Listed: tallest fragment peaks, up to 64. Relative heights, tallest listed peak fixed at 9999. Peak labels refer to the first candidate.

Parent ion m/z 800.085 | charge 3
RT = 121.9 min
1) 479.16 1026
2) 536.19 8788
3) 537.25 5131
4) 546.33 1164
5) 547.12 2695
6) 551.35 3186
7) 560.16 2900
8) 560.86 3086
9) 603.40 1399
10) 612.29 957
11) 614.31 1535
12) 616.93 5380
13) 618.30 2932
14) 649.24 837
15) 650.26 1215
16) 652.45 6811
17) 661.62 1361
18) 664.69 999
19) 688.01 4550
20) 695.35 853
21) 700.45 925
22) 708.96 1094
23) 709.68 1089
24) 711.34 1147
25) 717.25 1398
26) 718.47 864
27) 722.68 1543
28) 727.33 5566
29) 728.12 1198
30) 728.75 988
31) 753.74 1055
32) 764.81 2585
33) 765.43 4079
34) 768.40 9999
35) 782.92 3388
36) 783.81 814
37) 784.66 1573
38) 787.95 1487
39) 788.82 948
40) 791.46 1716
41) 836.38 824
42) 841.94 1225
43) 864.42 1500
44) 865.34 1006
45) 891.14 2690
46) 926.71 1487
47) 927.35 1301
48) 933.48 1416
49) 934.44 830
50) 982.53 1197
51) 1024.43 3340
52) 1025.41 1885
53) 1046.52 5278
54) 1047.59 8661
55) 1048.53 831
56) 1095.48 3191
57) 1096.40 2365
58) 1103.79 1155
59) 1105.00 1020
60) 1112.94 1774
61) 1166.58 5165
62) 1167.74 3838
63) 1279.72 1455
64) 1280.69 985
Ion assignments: 547.12 [y5]; 618.30 [y6]; 717.25 [y7]; 864.42 [y8]; 1024.43 [y9]; 1095.48 [y10]; 1166.58 [y11]; 1279.72 [y12]; 708.96 [y13^2+]; 836.38 [y16^2+]; 614.31 [b4]; 727.33 [b5]; 982.53 [b8]; 616.93 [b10^2+]; 652.45 [b11^2+]; 688.01 [b12^2+]; 768.40 [b13^2+]; 841.94 [b14^2+]; 891.14 [b15^2+]; 926.71 [b16^2+]; 865.34 [y8 iso1]; 1025.41 [y9 iso1]; 1096.40 [y10 iso1]; 1167.74 [y11 iso1]; 1280.69 [y12 iso1]
Best match: (+229.16)-ELAALAPSHLAAC(+57.02)FVAGEADR - very strong
Mods: a TMT 6/10/11-plex tag on the N-terminus and carbamidomethylation on C13
Elemental formula: C102[13C]4H169N28[15N]O32S
Share of listed intensity explained: 48%
Bonds covered: 11 of 20
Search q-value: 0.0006

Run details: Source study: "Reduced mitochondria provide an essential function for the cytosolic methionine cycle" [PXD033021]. The sample was taken from Paratrimastix pyriformis. The sample: material: cells; tmt channels: differential centrifugation subcellular fractions (LOPIT). The proteins underwent trypsin digestion. Fragment spectra were generated by CID and measured on Orbitrap Fusion. Fragment m/z values are accurate only to about 0.5.